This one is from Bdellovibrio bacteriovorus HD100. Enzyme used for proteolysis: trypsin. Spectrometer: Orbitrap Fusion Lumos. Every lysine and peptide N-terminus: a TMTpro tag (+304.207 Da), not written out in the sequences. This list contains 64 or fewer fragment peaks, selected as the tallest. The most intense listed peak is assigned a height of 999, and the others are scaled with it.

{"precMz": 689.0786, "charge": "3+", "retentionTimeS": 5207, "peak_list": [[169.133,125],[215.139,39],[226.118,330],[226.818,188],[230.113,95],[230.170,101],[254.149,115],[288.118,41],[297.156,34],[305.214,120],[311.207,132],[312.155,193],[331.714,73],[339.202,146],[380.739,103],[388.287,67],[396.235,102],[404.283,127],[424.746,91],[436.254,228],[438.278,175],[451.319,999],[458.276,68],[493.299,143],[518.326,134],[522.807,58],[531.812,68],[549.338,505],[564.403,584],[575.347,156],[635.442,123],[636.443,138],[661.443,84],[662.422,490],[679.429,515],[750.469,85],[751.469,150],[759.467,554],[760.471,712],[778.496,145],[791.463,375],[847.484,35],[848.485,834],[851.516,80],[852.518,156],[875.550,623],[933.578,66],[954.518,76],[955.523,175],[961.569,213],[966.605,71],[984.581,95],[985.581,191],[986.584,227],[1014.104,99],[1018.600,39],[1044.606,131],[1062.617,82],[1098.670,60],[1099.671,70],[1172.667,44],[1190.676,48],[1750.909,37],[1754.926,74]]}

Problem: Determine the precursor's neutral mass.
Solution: Applying (m/z − 1.00728) × 3 yields 2064.214 Da.

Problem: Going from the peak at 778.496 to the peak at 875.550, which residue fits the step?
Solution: Gap: 97.054 | Match: proline (P) | Residue mass: 97.053

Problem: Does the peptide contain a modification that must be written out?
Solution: No, there is none to report.

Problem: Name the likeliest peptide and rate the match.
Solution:
* MLIEGLTQPVDLK (prob. 0.99)

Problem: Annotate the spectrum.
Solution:
| m/z | ion |
|---|---|
| 451.319 | y1 |
| 564.403 | y2 |
| 679.429 | y3 |
| 778.496 | y4 |
| 875.550 | y5 |
| 438.278 | y5^2 |
| 436.254 | b1 |
| 549.338 | b2 |
| 662.422 | b3 |
| 791.463 | b4 |
| 848.485 | b5 |
| 961.569 | b6 |
| 1062.617 | b7 |
| 1190.676 | b8 |
| 986.584 | y6-NH3 |
| 493.299 | y6-H2O^2 |
| 1044.606 | b7-H2O |
| 1172.667 | b8-H2O |
| 933.578 | a6 |
| 215.139 | LT internal |
| 226.118 | QP internal |
| 230.113 | TQ internal |
| 312.155 | PVD internal |
| 305.214 | intact tag |
Probable co-eluting peptide: VNGIAPGAILTDALK [z=3] - b2 518.326, b3 575.347, y3 635.442, y4 750.469, b5 759.467, y5 851.516, b8 984.581